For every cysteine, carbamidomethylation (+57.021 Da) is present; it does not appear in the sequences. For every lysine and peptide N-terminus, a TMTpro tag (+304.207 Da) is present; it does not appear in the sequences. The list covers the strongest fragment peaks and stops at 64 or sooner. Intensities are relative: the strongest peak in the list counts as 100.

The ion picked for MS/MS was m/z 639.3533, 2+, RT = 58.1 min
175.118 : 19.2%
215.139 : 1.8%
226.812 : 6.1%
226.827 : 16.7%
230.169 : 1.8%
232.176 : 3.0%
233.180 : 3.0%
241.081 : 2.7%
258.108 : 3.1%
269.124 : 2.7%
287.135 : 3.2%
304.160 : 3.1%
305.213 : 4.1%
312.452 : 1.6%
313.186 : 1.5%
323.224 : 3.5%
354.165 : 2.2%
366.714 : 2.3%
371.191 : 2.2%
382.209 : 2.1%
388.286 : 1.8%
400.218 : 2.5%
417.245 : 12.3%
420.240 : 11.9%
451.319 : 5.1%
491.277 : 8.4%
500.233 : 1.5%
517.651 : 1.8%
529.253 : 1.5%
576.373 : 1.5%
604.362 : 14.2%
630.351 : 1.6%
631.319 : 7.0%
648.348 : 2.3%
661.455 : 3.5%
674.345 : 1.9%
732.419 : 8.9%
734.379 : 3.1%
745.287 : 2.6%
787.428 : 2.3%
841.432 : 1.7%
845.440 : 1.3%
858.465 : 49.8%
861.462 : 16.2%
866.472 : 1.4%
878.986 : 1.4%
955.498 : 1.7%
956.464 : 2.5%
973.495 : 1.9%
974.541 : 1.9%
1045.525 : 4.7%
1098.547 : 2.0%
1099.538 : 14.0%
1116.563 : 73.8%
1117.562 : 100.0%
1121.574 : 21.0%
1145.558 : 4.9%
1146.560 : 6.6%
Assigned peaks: [(175.118, "y1"), (304.160, "y2"), (417.245, "y3"), (674.345, "y5"), (787.428, "y6"), (858.465, "y7"), (420.240, "b1"), (491.277, "b2"), (604.362, "b3"), (732.419, "b4"), (861.462, "b5"), (974.541, "b6"), (287.135, "y2-NH3"), (400.218, "y3-NH3"), (841.432, "y7-NH3"), (630.351, "precursor-H2O²⁺"), (313.186, "ALQ internal"), (371.191, "LQE internal"), (500.233, "QELE internal"), (305.213, "intact tag")]
Best hit: DALQELER (0.99)
Formula: C48[13C]7H93N13[15N]2O19 | Precursor mass error: -2.1 ppm

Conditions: The peptides result from digestion with trypsin. The measurements were made on Orbitrap Fusion Lumos.